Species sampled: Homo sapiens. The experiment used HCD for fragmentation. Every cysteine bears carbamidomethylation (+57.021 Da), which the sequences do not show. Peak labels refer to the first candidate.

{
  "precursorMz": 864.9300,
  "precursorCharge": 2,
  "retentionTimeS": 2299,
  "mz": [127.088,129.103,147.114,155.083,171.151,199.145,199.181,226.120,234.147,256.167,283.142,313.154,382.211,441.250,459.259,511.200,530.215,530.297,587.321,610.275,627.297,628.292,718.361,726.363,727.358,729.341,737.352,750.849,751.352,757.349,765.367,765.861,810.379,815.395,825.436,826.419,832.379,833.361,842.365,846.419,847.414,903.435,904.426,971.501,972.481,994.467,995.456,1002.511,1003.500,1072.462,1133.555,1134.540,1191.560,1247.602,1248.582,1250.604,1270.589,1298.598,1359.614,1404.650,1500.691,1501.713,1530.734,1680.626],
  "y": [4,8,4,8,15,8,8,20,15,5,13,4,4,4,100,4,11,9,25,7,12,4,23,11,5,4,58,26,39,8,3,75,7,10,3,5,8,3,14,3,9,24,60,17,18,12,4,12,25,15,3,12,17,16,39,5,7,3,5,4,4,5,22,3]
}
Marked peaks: 147.114 [y1] | 234.147 [y2] | 459.259 [y4] | 530.297 [y5] | 587.321 [y6] | 718.361 [y7] | 847.414 [y8] | 904.426 [y9] | 1003.500 [y10] | 1134.540 [y11] | 1191.560 [y12] | 1248.582 [y13] | 737.352 [y15(2+)] | 765.861 [y16(2+)] | 815.395 [y17(2+)] | 199.145 [b2] | 256.167 [b3] | 726.363 [b8] | 825.436 [b9] | 1270.589 [b14] | 129.103 [y1-H2O] | 441.250 [y4-H2O] | 1359.614 [y14-NH3] | 757.349 [y16-NH3(2+)] | 994.467 [b11-NH3] | 171.151 [a2] | 127.088 [internal GP-CO] | 155.083 [internal GP] | 226.120 [internal PQ] | 283.142 [internal GPQ] | 313.154 [internal PQS] | 382.211 [internal VGPQ]
Ranking:
#1 VVGPQGGMVGQ[Deamidated]MGAPQSK, probability 99%
Molecular formula: C72H121N21O24S2; Theoretical neutral mass: 1727.8335 Da; Matched intensity: 66%; Protein match: Stromal membrane-associated protein 1 (SMAP1, Q8IYB5); Position in protein: 391-408; Neutral mass: 1727.845 Da